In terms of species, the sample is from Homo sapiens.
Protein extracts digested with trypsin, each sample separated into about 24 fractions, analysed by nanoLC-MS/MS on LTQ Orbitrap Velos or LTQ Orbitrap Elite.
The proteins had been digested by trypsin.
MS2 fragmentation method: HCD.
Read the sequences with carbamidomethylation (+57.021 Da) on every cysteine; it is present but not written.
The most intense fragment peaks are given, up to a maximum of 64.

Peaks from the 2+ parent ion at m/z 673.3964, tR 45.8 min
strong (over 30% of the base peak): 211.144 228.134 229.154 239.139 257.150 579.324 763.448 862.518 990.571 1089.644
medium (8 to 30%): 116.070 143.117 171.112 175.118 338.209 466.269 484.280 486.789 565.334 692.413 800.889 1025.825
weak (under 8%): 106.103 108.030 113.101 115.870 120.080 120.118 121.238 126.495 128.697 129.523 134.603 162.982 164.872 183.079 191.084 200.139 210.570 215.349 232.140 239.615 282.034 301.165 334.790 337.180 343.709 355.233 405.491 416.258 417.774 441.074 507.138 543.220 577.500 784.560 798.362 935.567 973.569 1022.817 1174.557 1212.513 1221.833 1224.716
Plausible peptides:
#1 (ac)-TLVQVAIYALGR: 0.99
Molecular formula: C62H104N16O17; Calculated mass: 1344.7765 Da; Error: +1.3 ppm; Matched intensity: 69%; Cleavages seen: 9 of 11; Measured neutral mass: 1344.778 Da; Order not shown by the fragments: T1-L2, A9-L10
Fragment annotation: 116.070 (a1); 143.117 (internal VA-28); 171.112 (internal VA); 175.118 (y1); 200.139 (internal VQ-28); 228.134 (internal VQ); 229.154 (a2); 232.140 (y2); 239.139 (b2-18); 257.150 (b2); 338.209 (b3-18); 416.258 (y4); 466.269 (b4-18); 484.280 (b4); 565.334 (b5-18); 579.324 (y5); 692.413 (y6); 763.448 (y7); 862.518 (y8); 990.571 (y9); 1089.644 (y10)